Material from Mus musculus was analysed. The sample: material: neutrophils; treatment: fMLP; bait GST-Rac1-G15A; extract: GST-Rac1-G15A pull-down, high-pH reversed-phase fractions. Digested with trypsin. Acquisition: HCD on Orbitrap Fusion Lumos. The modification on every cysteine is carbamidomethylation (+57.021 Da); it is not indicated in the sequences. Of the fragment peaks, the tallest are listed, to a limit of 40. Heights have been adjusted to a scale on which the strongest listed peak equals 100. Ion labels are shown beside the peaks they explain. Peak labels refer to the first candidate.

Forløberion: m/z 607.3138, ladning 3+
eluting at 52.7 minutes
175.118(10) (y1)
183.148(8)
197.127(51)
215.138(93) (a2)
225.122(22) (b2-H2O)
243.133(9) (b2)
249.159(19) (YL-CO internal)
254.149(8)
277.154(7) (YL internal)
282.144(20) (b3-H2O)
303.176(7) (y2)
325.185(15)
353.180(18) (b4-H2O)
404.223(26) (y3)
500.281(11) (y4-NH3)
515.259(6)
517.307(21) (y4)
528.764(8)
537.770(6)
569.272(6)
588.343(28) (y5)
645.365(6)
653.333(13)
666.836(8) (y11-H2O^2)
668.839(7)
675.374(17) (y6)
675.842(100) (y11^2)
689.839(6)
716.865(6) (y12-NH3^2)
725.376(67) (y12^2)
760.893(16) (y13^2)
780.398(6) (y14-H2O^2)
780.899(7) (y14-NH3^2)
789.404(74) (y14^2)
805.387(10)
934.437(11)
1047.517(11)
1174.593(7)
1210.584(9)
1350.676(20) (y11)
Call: EIGAVKYLE(-h2o)CSALTQR (confidence 85%)
Source protein: Ras-related C3 botulinum toxin substrate 1 (Rac1, P63001)
Protein positions: 148-163
Precursor neutral mass: 1818.920 Da
Order not shown by the fragments: E1-I2, K6-C10